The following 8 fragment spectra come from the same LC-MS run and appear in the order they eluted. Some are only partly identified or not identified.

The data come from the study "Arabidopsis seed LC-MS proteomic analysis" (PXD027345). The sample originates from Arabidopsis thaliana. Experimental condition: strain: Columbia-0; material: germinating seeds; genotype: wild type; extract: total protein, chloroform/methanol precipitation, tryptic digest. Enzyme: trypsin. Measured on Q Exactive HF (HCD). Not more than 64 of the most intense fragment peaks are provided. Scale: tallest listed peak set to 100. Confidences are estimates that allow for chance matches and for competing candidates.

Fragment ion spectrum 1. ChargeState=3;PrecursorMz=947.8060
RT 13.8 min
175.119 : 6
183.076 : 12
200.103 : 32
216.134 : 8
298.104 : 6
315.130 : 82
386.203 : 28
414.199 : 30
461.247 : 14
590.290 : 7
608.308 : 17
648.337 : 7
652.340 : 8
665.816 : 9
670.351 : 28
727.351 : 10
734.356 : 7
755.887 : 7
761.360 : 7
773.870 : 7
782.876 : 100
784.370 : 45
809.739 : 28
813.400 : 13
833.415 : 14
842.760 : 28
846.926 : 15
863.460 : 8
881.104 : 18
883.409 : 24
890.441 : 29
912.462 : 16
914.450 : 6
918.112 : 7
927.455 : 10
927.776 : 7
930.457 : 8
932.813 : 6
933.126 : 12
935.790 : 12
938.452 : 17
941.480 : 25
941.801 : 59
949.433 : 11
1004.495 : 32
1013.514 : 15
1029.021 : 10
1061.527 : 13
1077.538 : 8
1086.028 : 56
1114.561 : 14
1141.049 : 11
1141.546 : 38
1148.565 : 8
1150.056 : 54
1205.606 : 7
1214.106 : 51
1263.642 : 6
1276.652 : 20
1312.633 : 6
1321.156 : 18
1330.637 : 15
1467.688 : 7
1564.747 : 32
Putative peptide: AQDVKQYDISKPHDTTTKGHETQGR as its M+1 isotope - 0.99
Modified residues: none
Calculated monoisotopic mass: 2839.3849 Da
Intensity explained: 84%
Protein: Oleosin 21.2 kDa (At5g40420, Q39165)
Residues: 171-195
Organism: Arabidopsis thaliana
Matched peaks:
175.12 → y1
183.08 → b2-NH3
200.10 → b2
216.13 → int SK
298.10 → b3-NH3
315.13 → b3
386.20 → a4
414.20 → b4
461.25 → y4
590.29 → y5
608.31 → y11 2+
652.34 → b6-H2O
665.82 → y12 2+
670.35 → b6
727.35 → y6
734.36 → y13 2+
755.89 → b13 2+
773.87 → y14-H2O 2+
782.88 → y14 2+
784.37 → y7
813.40 → b14 2+
833.42 → b7
842.76 → y22 3+
846.93 → y15 2+
881.10 → y23 3+
890.44 → y16 2+
912.46 → y8
914.45 → b16 2+
941.80 → precursor-NH3 3+
1004.50 → y18 2+
1013.51 → y9
1029.02 → b18 2+
1061.53 → b9
1086.03 → y19 2+
1114.56 → y10
1141.05 → y20-H2O 2+
1141.55 → y20-NH3 2+
1148.57 → b10
1150.06 → y20 2+
1214.11 → y21 2+
1263.64 → y22 2+
1276.65 → b11
1312.63 → y12-H2O
1321.16 → y23 2+
1330.64 → y12
1467.69 → y13
1564.75 → y14

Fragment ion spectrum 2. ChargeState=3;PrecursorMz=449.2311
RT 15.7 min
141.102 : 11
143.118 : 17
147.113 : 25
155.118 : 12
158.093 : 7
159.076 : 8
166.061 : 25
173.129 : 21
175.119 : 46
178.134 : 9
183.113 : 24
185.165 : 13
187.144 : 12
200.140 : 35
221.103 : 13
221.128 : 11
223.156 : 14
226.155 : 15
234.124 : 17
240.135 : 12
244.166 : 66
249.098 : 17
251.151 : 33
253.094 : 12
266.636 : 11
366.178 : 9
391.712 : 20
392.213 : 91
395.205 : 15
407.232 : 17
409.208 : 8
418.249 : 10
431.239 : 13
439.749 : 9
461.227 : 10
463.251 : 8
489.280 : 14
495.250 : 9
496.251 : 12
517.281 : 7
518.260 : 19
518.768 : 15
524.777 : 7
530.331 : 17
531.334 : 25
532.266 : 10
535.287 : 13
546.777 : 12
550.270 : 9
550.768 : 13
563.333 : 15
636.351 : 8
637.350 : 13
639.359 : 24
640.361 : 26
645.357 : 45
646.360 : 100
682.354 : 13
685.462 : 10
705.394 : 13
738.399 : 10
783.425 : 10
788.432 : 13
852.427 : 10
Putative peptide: NLQHM(+15.99)GIQYPK as its M+1 isotope - 0.98
Modified residues: oxidation on M5
Calculated monoisotopic mass: 1343.6656 Da
Intensity explained: 22%
Protein: Probable xyloglucan endotransglucosylase/hydrolase protein 25 (XTH25, Q38907)
Residues: 172-182
Organism: Arabidopsis thaliana
Matched peaks:
147.11 → y1
200.14 → a2
226.16 → y2-H2O
244.17 → y2
407.23 → y3
463.25 → y8-CH4SO 2+
495.25 → y8 2+
517.28 → y4-H2O
518.26 → y4-NH3
535.29 → y4
550.77 → y9-NH3 2+
705.39 → y6
788.43 → y7-CH4SO
852.43 → y7

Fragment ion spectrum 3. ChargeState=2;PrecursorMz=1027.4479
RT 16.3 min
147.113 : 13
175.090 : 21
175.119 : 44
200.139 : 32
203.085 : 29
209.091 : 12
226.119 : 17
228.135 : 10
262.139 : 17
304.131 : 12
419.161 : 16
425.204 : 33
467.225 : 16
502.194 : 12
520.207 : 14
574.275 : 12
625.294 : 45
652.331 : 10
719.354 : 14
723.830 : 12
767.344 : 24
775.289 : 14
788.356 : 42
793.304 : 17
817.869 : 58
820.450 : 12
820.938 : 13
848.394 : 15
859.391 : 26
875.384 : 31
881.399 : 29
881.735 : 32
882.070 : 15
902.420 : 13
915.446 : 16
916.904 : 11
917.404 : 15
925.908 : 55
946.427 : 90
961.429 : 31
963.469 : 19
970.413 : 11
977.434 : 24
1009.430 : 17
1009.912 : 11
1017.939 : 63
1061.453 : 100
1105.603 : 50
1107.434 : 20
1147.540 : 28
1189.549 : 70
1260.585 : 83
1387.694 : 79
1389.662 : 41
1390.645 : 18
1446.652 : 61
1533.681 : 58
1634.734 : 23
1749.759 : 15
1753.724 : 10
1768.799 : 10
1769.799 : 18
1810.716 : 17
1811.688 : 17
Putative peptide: MATDTSGEAKDSAYGTYER as its M+1 isotope - 0.99
Modified residues: none
Calculated monoisotopic mass: 2051.8742 Da
Intensity explained: 60%
Matched peaks:
175.09 → a2
175.12 → y1
200.14 → int AK
203.09 → b2
304.13 → b3
419.16 → b4
467.23 → y3
502.19 → b5-H2O
520.21 → b5
625.29 → y5
723.83 → y13 2+
767.34 → y14 2+
775.29 → b8-H2O
788.36 → y6
793.30 → b8
817.87 → y15 2+
859.39 → y7
916.90 → y17-H2O 2+
917.40 → y17-H2O 2+ 13C
925.91 → y17 2+
946.43 → y8
961.43 → y18 2+
1017.94 → precursor-H2O 2+
1061.45 → y9
1189.55 → y10
1260.59 → y11
1446.65 → y13
1533.68 → y14
1634.73 → y15

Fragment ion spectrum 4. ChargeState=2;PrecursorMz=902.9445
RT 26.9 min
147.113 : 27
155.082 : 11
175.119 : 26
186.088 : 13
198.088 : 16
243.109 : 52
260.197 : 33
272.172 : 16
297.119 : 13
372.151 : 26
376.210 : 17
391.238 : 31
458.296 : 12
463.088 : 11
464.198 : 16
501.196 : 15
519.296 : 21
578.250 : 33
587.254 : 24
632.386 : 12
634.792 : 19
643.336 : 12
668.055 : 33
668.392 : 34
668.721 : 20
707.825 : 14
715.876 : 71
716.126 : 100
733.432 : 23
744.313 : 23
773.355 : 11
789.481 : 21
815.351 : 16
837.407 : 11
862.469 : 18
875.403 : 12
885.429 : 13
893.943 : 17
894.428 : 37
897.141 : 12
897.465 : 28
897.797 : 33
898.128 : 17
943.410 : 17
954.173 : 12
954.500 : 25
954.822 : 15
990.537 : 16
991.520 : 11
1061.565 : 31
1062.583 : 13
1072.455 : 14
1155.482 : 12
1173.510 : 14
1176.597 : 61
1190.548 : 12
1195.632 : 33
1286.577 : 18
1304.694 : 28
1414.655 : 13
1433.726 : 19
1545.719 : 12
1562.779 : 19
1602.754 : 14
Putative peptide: (+57.02)-GQEEKDAQETLQMLK - 0.65
Matched peaks:
147.11 → y1
243.11 → b2
260.20 → y2
372.15 → b3
391.24 → y3
501.20 → b4
519.30 → y4
578.25 → b10-H2O 2+
587.25 → b10 2+
632.39 → y5
634.79 → b11-H2O 2+
707.83 → b12 2+
733.43 → y6
744.31 → b6
773.36 → b13 2+
815.35 → b7
837.41 → y14-NH3 2+
862.47 → y7
893.94 → precursor-H2O 2+
894.43 → precursor-NH3 2+
943.41 → b8
990.54 → y8
1061.57 → y9
1072.46 → b9
1155.48 → b10-H2O
1173.51 → b10
1176.60 → y10
1286.58 → b11
1304.69 → y11
1414.66 → b12
1433.73 → y12
1562.78 → y13

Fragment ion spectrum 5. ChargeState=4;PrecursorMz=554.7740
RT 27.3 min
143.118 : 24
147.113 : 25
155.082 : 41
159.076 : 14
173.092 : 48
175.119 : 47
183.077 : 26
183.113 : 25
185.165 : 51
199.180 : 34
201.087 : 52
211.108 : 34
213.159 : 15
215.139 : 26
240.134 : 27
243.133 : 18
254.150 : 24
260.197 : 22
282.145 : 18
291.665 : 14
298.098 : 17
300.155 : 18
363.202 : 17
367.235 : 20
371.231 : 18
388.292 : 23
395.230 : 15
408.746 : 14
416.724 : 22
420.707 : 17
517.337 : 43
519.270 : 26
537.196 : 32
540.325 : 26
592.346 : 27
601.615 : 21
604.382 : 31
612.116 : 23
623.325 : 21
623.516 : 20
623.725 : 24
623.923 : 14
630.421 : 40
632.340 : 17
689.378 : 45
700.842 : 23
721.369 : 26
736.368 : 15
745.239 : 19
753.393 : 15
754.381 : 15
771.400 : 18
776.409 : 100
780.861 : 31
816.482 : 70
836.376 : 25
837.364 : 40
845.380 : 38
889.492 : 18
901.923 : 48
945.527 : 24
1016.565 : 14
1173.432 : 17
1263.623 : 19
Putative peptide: EAVILEC(+57.02)HSC(+57.02)AEGEIEKLK as its M+1 isotope - 0.99
Modified residues: carbamidomethylation on C7 and carbamidomethylation on C10
Calculated monoisotopic mass: 2214.0661 Da
Intensity explained: 39%
Matched peaks:
147.11 → y1
173.09 → a2
183.08 → b2-H2O
201.09 → b2
260.20 → y2
282.15 → b3-H2O
300.16 → b3
371.23 → y6-H2O 2+
388.29 → y3
395.23 → b4-H2O
408.75 → y7 2+
517.34 → y4
601.62 → y15 3+
630.42 → y5
700.84 → y12 2+
780.86 → y13 2+
816.48 → y7
836.38 → y14-H2O 2+
845.38 → y14 2+
901.92 → y15 2+
945.53 → y8
1016.57 → y9
1263.62 → y11

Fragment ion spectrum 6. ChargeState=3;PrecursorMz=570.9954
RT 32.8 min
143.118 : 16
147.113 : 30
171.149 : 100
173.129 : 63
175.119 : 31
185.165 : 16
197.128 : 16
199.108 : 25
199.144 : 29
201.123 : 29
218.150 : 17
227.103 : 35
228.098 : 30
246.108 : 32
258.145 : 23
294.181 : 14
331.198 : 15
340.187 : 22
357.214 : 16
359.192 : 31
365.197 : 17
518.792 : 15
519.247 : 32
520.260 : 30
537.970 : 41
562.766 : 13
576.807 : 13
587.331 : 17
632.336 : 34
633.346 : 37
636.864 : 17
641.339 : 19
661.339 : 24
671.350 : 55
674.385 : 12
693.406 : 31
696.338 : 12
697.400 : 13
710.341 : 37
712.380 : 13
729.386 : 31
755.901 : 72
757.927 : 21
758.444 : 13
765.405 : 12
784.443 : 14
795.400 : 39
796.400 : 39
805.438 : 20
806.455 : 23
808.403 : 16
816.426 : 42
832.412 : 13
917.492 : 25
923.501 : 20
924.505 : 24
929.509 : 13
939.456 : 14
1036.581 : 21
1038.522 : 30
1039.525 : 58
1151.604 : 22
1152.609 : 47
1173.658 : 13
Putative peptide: VPELVAK(+57.02)TELENIAK - 0.40
Matched peaks:
147.11 → y1
197.13 → b2
201.12 → y2-NH3
218.15 → y2
537.97 → y14 3+
587.33 → y10 2+
636.86 → y11 2+
693.41 → y12 2+
757.93 → y13 2+
806.46 → y14 2+
917.49 → y8
1173.66 → y10

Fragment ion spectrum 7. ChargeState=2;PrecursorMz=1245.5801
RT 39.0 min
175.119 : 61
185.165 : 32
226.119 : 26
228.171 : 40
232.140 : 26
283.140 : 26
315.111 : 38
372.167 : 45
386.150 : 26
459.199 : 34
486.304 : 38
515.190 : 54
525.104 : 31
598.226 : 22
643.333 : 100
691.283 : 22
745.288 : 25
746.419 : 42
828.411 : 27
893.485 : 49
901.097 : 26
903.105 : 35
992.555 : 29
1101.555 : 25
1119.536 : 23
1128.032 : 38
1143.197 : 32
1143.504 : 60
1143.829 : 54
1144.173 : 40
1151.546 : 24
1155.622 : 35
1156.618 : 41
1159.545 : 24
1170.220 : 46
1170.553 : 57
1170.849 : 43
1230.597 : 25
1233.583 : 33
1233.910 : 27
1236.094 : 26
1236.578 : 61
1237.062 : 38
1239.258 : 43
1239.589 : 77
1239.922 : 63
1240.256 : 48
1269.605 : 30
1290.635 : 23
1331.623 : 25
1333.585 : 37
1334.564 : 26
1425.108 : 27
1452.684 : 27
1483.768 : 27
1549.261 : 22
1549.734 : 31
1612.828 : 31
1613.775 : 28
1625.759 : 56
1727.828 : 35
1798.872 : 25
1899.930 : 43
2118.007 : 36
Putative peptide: SFHSMTADENN(+0.98)VYVFGGVSATVR as its M+1 isotope - 0.50; else SFHSMTADEN(+0.98)NVYVFGGVSATVR as its M+1 isotope - 0.40
Matched peaks (top candidate):
175.12 → y1
372.17 → b3
459.20 → b4
691.28 → b6
746.42 → y8
893.49 → y9
992.56 → y10
1128.03 → y21 2+
1155.62 → y11
1156.62 → y11 13C
1236.58 → precursor-NH3 2+
1483.77 → y14
1612.83 → y15
1727.83 → y16
1798.87 → y17
1899.93 → y18
2118.01 → y20

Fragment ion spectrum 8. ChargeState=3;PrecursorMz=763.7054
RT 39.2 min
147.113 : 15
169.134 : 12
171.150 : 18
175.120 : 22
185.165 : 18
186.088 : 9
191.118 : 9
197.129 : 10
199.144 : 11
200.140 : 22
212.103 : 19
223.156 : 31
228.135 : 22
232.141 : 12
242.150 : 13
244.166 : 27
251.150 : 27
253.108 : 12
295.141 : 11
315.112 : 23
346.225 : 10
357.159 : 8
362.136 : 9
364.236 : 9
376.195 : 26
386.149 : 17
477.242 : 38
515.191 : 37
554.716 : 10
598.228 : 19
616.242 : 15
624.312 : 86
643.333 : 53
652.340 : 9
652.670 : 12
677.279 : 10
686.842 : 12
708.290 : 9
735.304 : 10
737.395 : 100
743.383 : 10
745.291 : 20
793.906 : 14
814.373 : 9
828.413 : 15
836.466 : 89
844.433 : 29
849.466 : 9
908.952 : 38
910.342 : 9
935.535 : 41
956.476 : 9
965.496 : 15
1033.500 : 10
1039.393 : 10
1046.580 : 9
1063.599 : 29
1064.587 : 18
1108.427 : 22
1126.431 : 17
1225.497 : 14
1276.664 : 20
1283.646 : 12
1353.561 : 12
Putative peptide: AFKDMDSDESVQVVIFTGSGR as its M+1 isotope - 0.99
Modified residues: none
Calculated monoisotopic mass: 2287.0791 Da
Intensity explained: 48%
Matched peaks:
171.15 → int VV-CO
175.12 → y1
191.12 → a2
199.14 → int VV
200.14 → int VQ-CO
228.14 → int VQ
232.14 → y2
376.20 → y4
477.24 → y5
554.72 → b10-H2O 2+
624.31 → y6
677.28 → b12 2+
737.40 → y7
836.47 → y8
935.54 → y9
1039.39 → b9
1046.58 → y10-NH3
1063.60 → y10
1108.43 → b10-H2O
1126.43 → b10
1225.50 → b11
1353.56 → b12